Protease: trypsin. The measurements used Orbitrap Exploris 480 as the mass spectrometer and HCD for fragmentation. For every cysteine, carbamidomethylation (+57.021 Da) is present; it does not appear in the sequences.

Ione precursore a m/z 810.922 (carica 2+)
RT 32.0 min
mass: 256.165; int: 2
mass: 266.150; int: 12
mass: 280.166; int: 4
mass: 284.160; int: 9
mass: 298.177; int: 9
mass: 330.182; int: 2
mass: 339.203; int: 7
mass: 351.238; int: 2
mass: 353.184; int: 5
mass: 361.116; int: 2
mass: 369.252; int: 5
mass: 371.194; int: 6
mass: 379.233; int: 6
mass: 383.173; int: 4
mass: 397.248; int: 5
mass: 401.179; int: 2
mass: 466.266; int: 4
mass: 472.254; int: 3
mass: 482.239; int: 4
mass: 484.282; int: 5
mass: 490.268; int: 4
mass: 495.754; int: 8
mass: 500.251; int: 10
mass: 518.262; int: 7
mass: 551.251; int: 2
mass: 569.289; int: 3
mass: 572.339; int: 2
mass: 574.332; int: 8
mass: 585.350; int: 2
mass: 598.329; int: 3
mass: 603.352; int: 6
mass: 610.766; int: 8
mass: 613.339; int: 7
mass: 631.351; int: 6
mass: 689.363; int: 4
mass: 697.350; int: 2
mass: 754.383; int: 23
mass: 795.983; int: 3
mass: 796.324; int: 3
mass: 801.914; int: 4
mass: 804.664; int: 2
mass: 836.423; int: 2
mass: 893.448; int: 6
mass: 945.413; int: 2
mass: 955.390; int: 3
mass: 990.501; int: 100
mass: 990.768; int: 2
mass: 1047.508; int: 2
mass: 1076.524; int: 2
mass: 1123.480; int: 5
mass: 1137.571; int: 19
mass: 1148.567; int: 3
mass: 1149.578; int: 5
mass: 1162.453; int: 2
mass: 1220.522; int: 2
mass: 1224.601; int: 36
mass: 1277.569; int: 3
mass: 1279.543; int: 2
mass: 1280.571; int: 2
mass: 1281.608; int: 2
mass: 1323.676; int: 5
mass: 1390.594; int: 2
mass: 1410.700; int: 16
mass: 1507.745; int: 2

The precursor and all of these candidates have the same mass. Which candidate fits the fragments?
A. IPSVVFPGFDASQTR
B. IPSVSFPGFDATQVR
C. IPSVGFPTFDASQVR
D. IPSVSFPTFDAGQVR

B, i.e. IPSVSFPGFDATQVR.

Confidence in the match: firm
Peaks accounted for:
y9: 990.50
y11: 1224.60
y14++: 754.38
y10: 1137.57
y13: 1410.70
PSV-H2O internal: 266.15
b3: 298.18
PSV internal: 284.16
y5: 574.33
y9++: 495.75
PSVSF internal: 518.26
b6-H2O: 613.34
b4-H2O: 379.23
PSVS internal: 371.19
y8: 893.45
b6: 631.35
a6: 603.35
b4: 397.25
a4: 369.25
b5: 484.28
y12: 1323.68
precursor-H2O++: 801.91
y6: 689.36
b5-H2O: 466.27
b3-H2O: 280.17
y10++: 569.29
y14: 1507.75
b10: 1047.51
y7: 836.42
y13-NH3++: 697.35